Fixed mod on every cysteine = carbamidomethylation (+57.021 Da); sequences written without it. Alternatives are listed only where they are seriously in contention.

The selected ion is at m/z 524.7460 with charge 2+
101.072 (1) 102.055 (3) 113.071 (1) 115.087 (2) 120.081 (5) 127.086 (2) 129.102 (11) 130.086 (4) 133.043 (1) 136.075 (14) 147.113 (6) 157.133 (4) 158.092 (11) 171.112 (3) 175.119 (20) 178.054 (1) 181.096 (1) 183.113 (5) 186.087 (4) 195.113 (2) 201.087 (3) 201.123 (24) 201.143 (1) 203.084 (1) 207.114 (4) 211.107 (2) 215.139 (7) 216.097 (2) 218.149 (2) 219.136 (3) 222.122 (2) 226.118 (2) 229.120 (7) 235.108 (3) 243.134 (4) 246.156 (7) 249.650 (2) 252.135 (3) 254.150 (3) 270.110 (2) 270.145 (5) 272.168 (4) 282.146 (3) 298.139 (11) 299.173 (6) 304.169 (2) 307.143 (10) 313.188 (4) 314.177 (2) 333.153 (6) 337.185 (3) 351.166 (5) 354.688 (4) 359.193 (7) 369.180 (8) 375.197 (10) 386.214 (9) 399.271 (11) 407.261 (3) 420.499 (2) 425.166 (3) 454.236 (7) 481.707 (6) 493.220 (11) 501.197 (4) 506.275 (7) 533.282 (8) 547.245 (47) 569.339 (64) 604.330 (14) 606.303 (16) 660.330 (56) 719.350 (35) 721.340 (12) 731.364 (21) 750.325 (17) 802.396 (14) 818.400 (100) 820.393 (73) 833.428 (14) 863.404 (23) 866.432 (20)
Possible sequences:
- NALEQWCK [0.90]
Precursor error: -3.2 ppm | Protein: V-type proton ATPase subunit C (CHLRE_06g250250v5, A8HYU2) | Position in protein: 272-279 | Observed mass: 1047.477 Da
Peak labels:
imm(Q)	101.072
imm(E)	102.055
y1-H2O	129.102
y1-NH3	130.086
imm(C(cam))	133.043
y1	147.113
a2	158.092
b2	186.087
b3-NH3	282.146
b3	299.173
y2	307.143
y3	493.220
y5	750.325
y6	863.404
Looks chimeric with: DLSALGDEAR (2+), giving y1 175.119, b2 229.120, y2 246.156, y3 375.197, y5 547.245, y6 660.330, y7 731.364, y8 818.400

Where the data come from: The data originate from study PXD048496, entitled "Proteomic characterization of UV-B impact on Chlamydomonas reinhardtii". Material from Chlamydomonas reinhardtii was analysed. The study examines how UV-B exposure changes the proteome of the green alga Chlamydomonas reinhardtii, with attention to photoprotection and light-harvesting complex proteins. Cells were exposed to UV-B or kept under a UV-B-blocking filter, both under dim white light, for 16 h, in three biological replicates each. Sample details: material: cells, membrane-enriched pellet; treatment: UV-B; time: 16 h; medium: High Salt Medium. Protease used: trypsin. The mass spectrometer was Q Exactive HF.